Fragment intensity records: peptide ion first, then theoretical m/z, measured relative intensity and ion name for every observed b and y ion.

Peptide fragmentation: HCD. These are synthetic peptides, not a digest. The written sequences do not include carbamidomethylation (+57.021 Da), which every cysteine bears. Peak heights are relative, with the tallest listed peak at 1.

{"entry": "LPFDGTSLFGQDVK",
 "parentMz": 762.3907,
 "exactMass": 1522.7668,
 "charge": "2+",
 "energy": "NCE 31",
 "peak_list": [[147.113, 0.26, "y1"], [211.144, 0.37, "b2"], [246.181, 0.32, "y2"], [358.213, 0.07, "b3"], [361.208, 0.08, "y3"], [473.239, 0.09, "b4"], [546.288, 0.21, "y5"], [693.357, 0.20, "y6"], [705.849, 1.00, "y13^2"], [806.441, 0.07, "y7"], [893.473, 0.25, "y8"], [1035.515, 0.36, "b10"], [1051.542, 0.33, "y10"], [1166.569, 0.32, "y11"], [1313.637, 0.44, "y12"]]}

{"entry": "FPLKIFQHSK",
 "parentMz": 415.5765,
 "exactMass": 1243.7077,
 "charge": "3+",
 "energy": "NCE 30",
 "peak_list": [[147.113, 0.12, "y1"], [186.106, 0.02, "y3^2"], [234.145, 0.28, "y2"], [245.128, 0.10, "b2"], [323.669, 0.04, "y5^2"], [358.213, 0.04, "b3"], [371.204, 0.39, "y3"], [380.211, 0.05, "y6^2"], [444.259, 0.58, "y7^2"], [486.307, 0.04, "b4"], [499.262, 0.15, "y4"], [500.801, 0.55, "y8^2"], [506.292, 0.04, "b8^2"], [549.327, 1.00, "y9^2"], [599.392, 0.04, "b5"], [646.331, 0.63, "y5"], [759.415, 0.93, "y6"], [887.510, 0.59, "y7"], [1000.594, 0.13, "y8"]]}

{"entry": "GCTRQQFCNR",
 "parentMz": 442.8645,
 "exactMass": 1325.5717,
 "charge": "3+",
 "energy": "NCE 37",
 "peak_list": [[175.119, 1.00, "y1"], [218.059, 0.21, "b2"], [289.162, 0.26, "y2"], [449.193, 0.78, "y3"], [504.743, 0.26, "y7^2"], [555.267, 0.93, "y8^2"], [596.261, 0.43, "y4"], [852.378, 0.25, "y6"]]}

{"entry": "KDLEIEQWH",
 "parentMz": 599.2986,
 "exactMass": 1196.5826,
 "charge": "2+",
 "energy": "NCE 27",
 "peak_list": [[156.077, 1.00, "y1"], [244.129, 0.21, "b2"], [342.156, 0.35, "y2"], [356.674, 0.01, "y5^2"], [357.213, 0.14, "b3"], [364.695, 0.01, "b6^2"], [470.215, 0.12, "y3"], [477.738, 0.01, "y7^2"], [486.256, 0.13, "b4"], [521.764, 0.01, "b8^2"], [712.341, 0.28, "y5"], [728.383, 0.10, "b6"], [841.384, 0.19, "y6"], [856.441, 0.14, "b7"], [954.468, 0.25, "y7"], [1042.520, 0.24, "b8"], [1069.495, 0.33, "y8"]]}

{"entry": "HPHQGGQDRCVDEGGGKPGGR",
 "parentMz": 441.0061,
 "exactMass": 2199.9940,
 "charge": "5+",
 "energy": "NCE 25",
 "peak_list": [[175.119, 0.04, "y1"], [193.611, 0.48, "y4^2"], [235.119, 0.20, "b2"], [250.622, 0.11, "b4^2"], [289.162, 0.14, "y3"], [343.191, 0.20, "y8^2"], [372.178, 0.10, "b3"], [386.215, 1.00, "y4"], [407.712, 0.12, "y9^2"], [463.202, 0.23, "b12^3"], [465.225, 0.10, "y10^2"], [487.228, 0.10, "y14^3"], [500.236, 0.11, "b4"], [506.216, 0.17, "b13^3"], [525.224, 0.17, "b14^3"], [529.915, 0.06, "y15^3"], [544.231, 0.09, "b15^3"], [548.922, 0.09, "y16^3"], [567.929, 0.31, "y17^3"], [610.615, 0.07, "y18^3"], [694.300, 0.09, "b12^2"], [815.842, 0.06, "b15^2"]]}

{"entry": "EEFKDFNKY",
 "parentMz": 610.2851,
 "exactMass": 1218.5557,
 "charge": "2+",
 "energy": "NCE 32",
 "peak_list": [[182.081, 0.55, "y1"], [259.092, 1.00, "b2"], [310.176, 0.77, "y2"], [406.161, 0.08, "b3"], [407.708, 0.16, "y6^2"], [424.219, 0.20, "y3"], [481.243, 0.39, "y7^2"], [519.748, 0.42, "b8^2"], [534.256, 0.06, "b4"], [545.764, 0.09, "y8^2"], [571.287, 0.27, "y4"], [649.283, 0.31, "b5"], [686.314, 0.51, "y5"], [796.351, 0.19, "b6"], [814.409, 0.36, "y6"], [910.394, 0.18, "b7"], [961.478, 0.32, "y7"], [1038.489, 0.06, "b8"], [1090.520, 0.03, "y8"]]}

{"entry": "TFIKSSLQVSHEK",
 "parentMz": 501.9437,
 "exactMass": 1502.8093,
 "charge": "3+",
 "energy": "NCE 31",
 "peak_list": [[147.113, 0.27, "y1"], [207.111, 0.05, "y3^2"], [249.123, 0.61, "b2"], [250.627, 0.03, "y4^2"], [276.155, 0.15, "y2"], [289.171, 0.02, "b5^2"], [300.161, 0.16, "y5^2"], [362.207, 0.08, "b3"], [364.190, 0.06, "y6^2"], [413.214, 0.20, "y3"], [420.732, 0.04, "y7^2"], [464.248, 0.02, "y8^2"], [500.246, 0.77, "y4"], [507.764, 0.07, "y9^2"], [571.812, 0.63, "y10^2"], [577.334, 0.04, "b5"], [599.315, 0.84, "y5"], [628.354, 1.00, "y11^2"], [664.366, 0.17, "b6"], [679.359, 0.03, "b12^2"], [701.888, 0.21, "y12^2"], [727.373, 0.33, "y6"], [777.451, 0.18, "b7"], [840.457, 0.06, "y7"], [905.509, 0.09, "b8"], [927.489, 0.07, "y8"], [1014.521, 0.44, "y9"], [1142.616, 0.05, "y10"]]}

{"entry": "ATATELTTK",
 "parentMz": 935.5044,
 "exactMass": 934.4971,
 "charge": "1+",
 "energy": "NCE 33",
 "peak_list": [[147.113, 0.25, "y1"], [173.092, 0.18, "b2"], [248.160, 0.31, "y2"], [345.177, 0.29, "b4"], [349.208, 1.00, "y3"], [462.292, 0.75, "y4"], [474.219, 0.51, "b5"], [587.304, 0.30, "b6"], [591.335, 0.36, "y5"], [688.351, 0.16, "b7"], [692.383, 0.29, "y6"], [763.420, 0.17, "y7"], [864.467, 0.08, "y8"]]}

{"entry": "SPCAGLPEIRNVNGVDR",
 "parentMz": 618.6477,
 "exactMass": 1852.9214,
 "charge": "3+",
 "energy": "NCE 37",
 "peak_list": [[175.119, 0.63, "y1"], [185.092, 0.23, "b2"], [195.111, 0.05, "y3^2"], [345.123, 0.17, "b3"], [521.791, 0.51, "y9^2"], [634.839, 0.73, "y11^2"], [691.381, 0.07, "y12^2"], [719.892, 0.85, "y13^2"], [755.410, 0.99, "y14^2"], [773.390, 0.06, "y7"], [835.426, 1.00, "y15^2"]]}

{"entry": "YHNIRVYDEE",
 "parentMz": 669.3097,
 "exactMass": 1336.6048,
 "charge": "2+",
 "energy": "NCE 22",
 "peak_list": [[148.060, 0.06, "y1"], [277.103, 0.12, "y2"], [301.130, 0.97, "b2"], [392.130, 0.12, "y3"], [415.172, 0.14, "b3"], [473.748, 0.11, "b7^2"], [528.257, 0.10, "b4"], [531.262, 0.31, "b8^2"], [555.193, 0.07, "y4"], [587.778, 0.55, "y9^2"], [595.783, 0.82, "b9^2"], [654.262, 0.06, "y5"], [684.358, 0.11, "b5"], [783.426, 0.12, "b6"], [810.363, 0.13, "y6"], [923.447, 0.16, "y7"], [946.489, 0.18, "b7"], [1037.490, 1.00, "y8"], [1061.516, 0.16, "b8"], [1190.559, 0.06, "b9"]]}